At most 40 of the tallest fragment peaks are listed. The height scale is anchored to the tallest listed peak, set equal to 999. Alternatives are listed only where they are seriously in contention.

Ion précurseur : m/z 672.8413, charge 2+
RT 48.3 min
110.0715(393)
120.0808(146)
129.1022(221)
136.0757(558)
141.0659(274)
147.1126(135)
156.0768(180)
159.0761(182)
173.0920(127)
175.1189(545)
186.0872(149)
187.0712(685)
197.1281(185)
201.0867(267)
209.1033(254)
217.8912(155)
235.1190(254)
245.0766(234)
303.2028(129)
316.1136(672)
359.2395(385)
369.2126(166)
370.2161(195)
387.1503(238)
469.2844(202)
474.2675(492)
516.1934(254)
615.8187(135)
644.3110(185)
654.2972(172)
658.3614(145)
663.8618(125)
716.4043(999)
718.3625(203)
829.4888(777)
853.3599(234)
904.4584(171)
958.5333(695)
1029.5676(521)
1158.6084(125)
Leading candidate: ADEAEIK(+114.04)DALR - very high
Mass error: -0.0 ppm
Explained intensity: 59%
Backbone bonds with an ion: 8 of 10
Protein: Uncharacterized protein (A0A0F7SGU8)
Measured neutral mass: 1343.668 Da
Explained peaks:
| m/z | ion |
|---|---|
| 175.1189 | y1 |
| 359.2395 | y3 |
| 474.2675 | y4 |
| 716.4043 | y5 |
| 829.4888 | y6 |
| 958.5333 | y7 |
| 1029.5676 | y8 |
| 1158.6084 | y9 |
| 187.0712 | b2 |
| 316.1136 | b3 |
| 387.1503 | b4 |
| 516.1934 | b5 |
| 159.0761 | a2 |
| 173.0920 | int(EA-CO) |
| 201.0867 | int(EA) |
| 245.0766 | int(DE) |

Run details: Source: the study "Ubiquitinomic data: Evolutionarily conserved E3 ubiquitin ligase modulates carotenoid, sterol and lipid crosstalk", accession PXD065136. Source species: Phaffia rhodozyma. The proteins underwent trypsin digestion. Mass spectrometer Q Exactive HF-X, fragmentation HCD.